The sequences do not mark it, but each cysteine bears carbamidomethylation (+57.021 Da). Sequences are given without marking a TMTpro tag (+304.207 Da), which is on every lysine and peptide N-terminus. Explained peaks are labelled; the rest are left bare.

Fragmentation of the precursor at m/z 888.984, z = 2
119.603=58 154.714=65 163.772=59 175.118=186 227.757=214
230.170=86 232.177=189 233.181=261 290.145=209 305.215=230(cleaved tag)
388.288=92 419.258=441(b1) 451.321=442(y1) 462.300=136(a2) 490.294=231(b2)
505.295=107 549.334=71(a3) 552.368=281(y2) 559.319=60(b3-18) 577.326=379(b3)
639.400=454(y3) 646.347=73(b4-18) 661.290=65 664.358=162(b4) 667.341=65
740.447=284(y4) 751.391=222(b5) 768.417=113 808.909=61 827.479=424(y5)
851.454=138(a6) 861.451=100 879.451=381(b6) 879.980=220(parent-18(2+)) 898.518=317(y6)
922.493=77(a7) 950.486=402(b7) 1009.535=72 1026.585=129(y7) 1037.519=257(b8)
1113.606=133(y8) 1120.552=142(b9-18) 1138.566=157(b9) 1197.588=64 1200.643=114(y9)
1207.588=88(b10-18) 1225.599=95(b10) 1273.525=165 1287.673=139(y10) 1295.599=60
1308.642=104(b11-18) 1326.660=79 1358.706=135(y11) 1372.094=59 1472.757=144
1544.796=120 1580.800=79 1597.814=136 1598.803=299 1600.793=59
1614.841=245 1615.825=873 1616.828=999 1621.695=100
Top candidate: NASSSQASTSTK
Assignment confidence: 99%
Not ruled out: none in contention
Modifications: only the fixed ones
Elemental formula: C60[13C]14H127N17[15N]4O28
Matched intensity: 56%
Bond coverage: 11 of 11
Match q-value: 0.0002
Source protein: Melanoma-associated antigen B2 (MAGEB2, O15479)
Residues: 93-104
Taxon: Homo sapiens
Precursor neutral mass: 1775.953 Da
Order not fixed by the main ion series: none

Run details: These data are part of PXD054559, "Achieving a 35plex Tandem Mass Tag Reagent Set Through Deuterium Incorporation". The analysed material came from Homo sapiens. Sample conditions: material: cells. Protein cleavage by trypsin. The data were collected using HCD fragmentation.